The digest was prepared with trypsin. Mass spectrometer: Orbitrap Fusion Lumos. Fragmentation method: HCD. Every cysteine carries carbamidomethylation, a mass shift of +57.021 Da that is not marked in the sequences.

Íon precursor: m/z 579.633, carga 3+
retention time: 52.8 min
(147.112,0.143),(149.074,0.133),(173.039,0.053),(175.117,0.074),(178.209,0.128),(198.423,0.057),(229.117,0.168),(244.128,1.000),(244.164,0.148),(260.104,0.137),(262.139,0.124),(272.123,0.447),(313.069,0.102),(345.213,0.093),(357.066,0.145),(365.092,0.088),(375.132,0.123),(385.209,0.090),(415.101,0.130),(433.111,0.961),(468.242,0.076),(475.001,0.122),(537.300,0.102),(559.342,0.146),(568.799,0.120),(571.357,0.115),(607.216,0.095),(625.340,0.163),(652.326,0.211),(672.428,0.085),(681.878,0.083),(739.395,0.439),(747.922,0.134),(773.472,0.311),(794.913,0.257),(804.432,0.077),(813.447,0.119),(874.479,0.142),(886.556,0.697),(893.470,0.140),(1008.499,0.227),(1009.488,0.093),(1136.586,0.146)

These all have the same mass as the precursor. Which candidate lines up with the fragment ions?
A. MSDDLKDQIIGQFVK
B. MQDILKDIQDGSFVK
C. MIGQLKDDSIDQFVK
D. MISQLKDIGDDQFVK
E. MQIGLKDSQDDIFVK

B fits best. Matched b and y ions per candidate: 1 for A, 12 for B, 1 for C, 1 for D and 3 for E.

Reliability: 99%
Labelled peaks: 147.112 -> y1 | 537.300 -> y5 | 652.326 -> y6 | 893.470 -> y8 | 1008.499 -> y9 | 1136.586 -> y10 | 568.799 -> y10(2+) | 625.340 -> y11(2+) | 681.878 -> y12(2+) | 739.395 -> y13(2+) | 260.104 -> b2 | 375.132 -> b3 | 794.913 -> y14-NH3(2+)